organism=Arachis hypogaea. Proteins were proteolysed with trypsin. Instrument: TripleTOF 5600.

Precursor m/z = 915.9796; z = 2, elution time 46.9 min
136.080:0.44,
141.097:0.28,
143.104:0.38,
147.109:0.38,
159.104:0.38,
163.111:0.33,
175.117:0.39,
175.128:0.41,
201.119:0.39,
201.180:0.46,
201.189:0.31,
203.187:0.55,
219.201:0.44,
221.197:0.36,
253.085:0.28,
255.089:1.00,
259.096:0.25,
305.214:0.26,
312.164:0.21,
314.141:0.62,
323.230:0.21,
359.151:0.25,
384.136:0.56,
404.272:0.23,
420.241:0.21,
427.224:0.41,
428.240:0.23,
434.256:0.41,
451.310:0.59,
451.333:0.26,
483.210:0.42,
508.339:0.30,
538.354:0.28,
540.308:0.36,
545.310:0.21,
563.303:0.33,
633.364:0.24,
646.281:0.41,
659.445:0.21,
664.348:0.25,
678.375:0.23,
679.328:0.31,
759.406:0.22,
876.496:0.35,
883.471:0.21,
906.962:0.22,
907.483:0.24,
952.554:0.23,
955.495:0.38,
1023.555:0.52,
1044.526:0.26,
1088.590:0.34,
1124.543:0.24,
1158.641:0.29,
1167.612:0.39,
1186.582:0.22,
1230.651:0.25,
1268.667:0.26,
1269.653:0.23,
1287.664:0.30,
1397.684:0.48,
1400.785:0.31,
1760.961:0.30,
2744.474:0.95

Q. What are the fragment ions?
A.
b6 1023.555
y11 1397.684
b1 434.256
y9 1167.612
y1 175.117
b5 876.496
b2 563.303
y5 679.328
cleaved tag 305.214
y10 1268.667
b3 664.348
p-H2O++ 906.962
b4-H2O 759.406

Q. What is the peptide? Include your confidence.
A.
1. (itraq8)-EETLVFEIEFDR - 99%